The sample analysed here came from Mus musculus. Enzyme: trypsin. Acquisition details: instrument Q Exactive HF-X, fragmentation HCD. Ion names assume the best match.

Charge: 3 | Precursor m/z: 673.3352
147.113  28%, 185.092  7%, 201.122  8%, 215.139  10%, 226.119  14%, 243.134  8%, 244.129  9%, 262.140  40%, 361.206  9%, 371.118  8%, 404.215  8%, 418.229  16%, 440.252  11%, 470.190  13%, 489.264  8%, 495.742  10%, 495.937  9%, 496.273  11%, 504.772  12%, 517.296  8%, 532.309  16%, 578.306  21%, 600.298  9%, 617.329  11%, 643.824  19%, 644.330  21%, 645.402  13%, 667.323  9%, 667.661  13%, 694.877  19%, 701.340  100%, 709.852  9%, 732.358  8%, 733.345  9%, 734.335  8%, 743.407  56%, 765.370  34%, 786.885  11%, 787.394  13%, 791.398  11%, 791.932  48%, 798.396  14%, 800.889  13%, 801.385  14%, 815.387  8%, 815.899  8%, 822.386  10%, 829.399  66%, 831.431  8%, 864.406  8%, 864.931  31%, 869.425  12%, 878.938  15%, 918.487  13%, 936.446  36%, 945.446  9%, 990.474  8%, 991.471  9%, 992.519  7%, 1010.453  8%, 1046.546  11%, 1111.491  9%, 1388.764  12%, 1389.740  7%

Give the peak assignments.
147.113 → y1
201.122 → internal VT
244.129 → y2-H2O
262.140 → y2
361.206 → y3
418.229 → y4
489.264 → y5
504.772 → b9++
578.306 → b10++
600.298 → y6-NH3
617.329 → y6
643.824 → b11++
644.330 → b6-NH3
667.661 → precursor-NH3+++
701.340 → b12++
732.358 → y7
765.370 → b13++
791.398 → b7-NH3
800.889 → b14++
801.385 → b14++ iso1
829.399 → b15++
878.938 → b16++
936.446 → b17++
1010.453 → y9

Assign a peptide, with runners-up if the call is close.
{"RSRGFGFVTFMDQAGVDK": "confident, 99%"}

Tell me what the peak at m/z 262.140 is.
That's y2 at m/z 262.140, in other words the last 2 residues (DK), charge 1+.

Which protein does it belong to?
RNA-binding protein Musashi homolog 1 (Msi1, Q61474), residues 59 to 76.